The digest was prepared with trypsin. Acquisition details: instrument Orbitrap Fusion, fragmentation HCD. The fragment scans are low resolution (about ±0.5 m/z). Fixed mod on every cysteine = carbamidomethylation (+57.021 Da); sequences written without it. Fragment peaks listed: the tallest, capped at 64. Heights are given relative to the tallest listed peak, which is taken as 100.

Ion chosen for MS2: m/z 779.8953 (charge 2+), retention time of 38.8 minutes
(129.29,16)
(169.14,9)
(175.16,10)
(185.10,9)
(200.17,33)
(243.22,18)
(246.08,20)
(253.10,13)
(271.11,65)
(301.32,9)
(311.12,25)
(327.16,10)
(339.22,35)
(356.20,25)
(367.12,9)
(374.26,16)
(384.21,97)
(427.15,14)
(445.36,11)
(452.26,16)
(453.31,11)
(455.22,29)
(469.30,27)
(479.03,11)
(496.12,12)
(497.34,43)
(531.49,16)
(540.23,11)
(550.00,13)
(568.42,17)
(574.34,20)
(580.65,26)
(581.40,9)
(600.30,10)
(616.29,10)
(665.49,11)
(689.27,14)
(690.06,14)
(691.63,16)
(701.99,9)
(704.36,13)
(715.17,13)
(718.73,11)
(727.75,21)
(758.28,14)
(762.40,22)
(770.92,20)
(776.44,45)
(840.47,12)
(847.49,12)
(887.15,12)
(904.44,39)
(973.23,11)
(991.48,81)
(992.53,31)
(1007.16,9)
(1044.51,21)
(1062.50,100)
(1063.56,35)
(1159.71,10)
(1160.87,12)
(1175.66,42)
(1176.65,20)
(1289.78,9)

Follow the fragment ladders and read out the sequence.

Precursor (2+) at m/z 779.8953: neutral mass 1557.776 Da.

The y ions, taken from the C-terminus, build up from water plus a proton (19.018):
y1 175.16: +156.14 = R
y2 246.08: +70.92 = A
y3 374.26: +128.18 = K/Q
y4 445.36: +71.10 = A
y5 574.34: +128.98 = E
y6 689.27: +114.93 = D
y7 776.44: +87.17 = S
y8 904.44: +128.00 = K/Q
y9 991.48: +87.04 = S
y10 1062.50: +71.02 = A
y11 1175.66: +113.16 = L/I
How far from the last y ion to MH+? 383.12 = an open gap

b series, N-terminal end first, starting from the mass of a proton (1.007):
b(n) 200.17: +199.16 = a gap (could be A + K/Q, in either order)
b(n) 271.11: +70.94 = A
b(n) 384.21: +113.10 = L/I
b(n) 497.34: +113.13 = L/I
b(n) 568.42: +71.08 = A

That gives <gap 199.16>ALLAS(K/Q)SDEA(K/Q)AR; these steps do not settle the rest. L is written for L/I.

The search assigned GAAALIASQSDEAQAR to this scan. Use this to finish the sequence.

199.16 Da is GAA, whose residues add up to 199.096.
Peptide mass: 1557.775 Da (calculated).

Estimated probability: 99%
Explained peaks: 175.16 is y1; 200.17 is b3; 243.22 is a4; 246.08 is y2; 253.10 is b4-H2O; 271.11 is b4; 356.20 is y3-H2O or a5; 374.26 is y3; 384.21 is b5; 445.36 is y4; 469.30 is a6; 497.34 is b6; 568.42 is b7; 574.34 is y5; 689.27 is y6; 770.92 is prec-H2O++; 776.44 is y7; 904.44 is y8; 991.48 is y9; 992.53 is y9 M+1; 1044.51 is y10-H2O; 1062.50 is y10; 1063.56 is y10 M+1; 1175.66 is y11; 1176.65 is y11 M+1